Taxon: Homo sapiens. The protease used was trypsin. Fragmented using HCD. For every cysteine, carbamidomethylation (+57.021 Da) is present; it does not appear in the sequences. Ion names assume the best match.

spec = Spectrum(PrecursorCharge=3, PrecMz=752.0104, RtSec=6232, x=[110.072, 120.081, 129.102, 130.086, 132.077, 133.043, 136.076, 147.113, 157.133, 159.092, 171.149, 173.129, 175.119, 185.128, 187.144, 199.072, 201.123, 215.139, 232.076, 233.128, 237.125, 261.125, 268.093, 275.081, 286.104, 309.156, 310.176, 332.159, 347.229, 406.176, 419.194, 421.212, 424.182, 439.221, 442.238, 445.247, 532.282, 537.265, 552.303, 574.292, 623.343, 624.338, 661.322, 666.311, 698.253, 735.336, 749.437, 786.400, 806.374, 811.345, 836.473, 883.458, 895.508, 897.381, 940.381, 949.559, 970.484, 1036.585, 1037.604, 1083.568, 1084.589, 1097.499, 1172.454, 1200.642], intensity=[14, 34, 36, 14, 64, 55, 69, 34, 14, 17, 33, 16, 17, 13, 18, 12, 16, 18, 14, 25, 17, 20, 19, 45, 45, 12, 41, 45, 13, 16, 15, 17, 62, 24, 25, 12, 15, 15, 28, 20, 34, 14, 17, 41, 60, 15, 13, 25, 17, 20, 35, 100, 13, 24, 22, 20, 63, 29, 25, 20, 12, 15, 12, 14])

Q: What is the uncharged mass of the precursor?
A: 2253.009 Da, which is the difference m/z − 1.00728 multiplied by 3.

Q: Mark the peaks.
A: y7 883.46, Imm-Y 136.08, y8 970.48, internal PPND 424.18, b6 698.25, Imm-C(cam) 133.04, b2 275.08, internal PYA 332.16, y2 310.18, internal PPNDLE 666.31, y1-H2O 129.10, y5 623.34, y1 147.11, y4 552.30, y7 2+ 442.24, y6 786.40, y3 439.22, b8 940.38, y9 1083.57, b7 811.35, internal PYALE 574.29, y3-H2O 421.21, internal SPYA 419.19, internal PPNDL 537.27, y1-NH3 130.09, internal PPN 309.16, internal PYAL 445.25

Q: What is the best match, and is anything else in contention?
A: NCPPNDLECALSPYALEYK - near certain
Another precursor seems to contribute: DSTYSLSSTLTLSK (2+), giving y3 347.23, y7 749.44, y8 836.47, y9 949.56, y10 1036.59